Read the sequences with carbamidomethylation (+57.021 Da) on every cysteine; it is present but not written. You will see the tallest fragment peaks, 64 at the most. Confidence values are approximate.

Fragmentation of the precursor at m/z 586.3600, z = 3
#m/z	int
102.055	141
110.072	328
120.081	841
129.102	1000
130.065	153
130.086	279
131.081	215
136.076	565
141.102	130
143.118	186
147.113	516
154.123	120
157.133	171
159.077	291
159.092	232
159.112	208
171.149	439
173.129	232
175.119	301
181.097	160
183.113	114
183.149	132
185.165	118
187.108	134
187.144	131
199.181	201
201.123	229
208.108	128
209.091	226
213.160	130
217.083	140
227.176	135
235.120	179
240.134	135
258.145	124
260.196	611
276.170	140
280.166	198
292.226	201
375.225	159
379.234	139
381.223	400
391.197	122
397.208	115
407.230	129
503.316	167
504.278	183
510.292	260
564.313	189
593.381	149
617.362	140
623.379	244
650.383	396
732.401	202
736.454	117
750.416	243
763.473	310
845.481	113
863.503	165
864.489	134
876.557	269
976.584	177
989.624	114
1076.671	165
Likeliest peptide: QPVVASVSLLIFKDLK (99%)
Modifications: none
Elemental formula: C83H141N19O22
Monoisotopic mass: 1756.0499 Da
Mass error: +4.7 ppm
Matched intensity: 48%
Backbone bonds with an ion: 9 of 15
Source protein: Enoyl-[acyl-carrier-protein] reductase, mitochondrial (MECR, Q9BV79)
Location: 291-306
Species: Homo sapiens
Observed mass: 1756.058 Da
Order not shown by the fragments: Q1-V7
Labelled peaks:
120.081 immonium F
129.102 y1-H2O
130.086 y1-NH3
147.113 y1
208.108 b2-H2O
209.091 b2-NH3
240.134 VAS-H2O internal
258.145 VAS internal
260.196 y2
375.225 y3
391.197 FKD internal
407.230 b4-NH3
503.316 y4
504.278 IFKD internal
564.313 b6-H2O
623.379 y11-NH3++
650.383 y5
750.416 b8-H2O
763.473 y6
863.503 b9-H2O
864.489 b9-NH3
876.557 y7
976.584 b10-H2O
989.624 y8
1076.671 y9

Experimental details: The biological material was derived from Homo sapiens. Recorded for this sample: material: peripheral blood mononuclear cells; treatment: inflammatory stimulation plus dexamethasone; extract: cytoplasmic proteins. The protease here was trypsin. Fragmentation | HCD.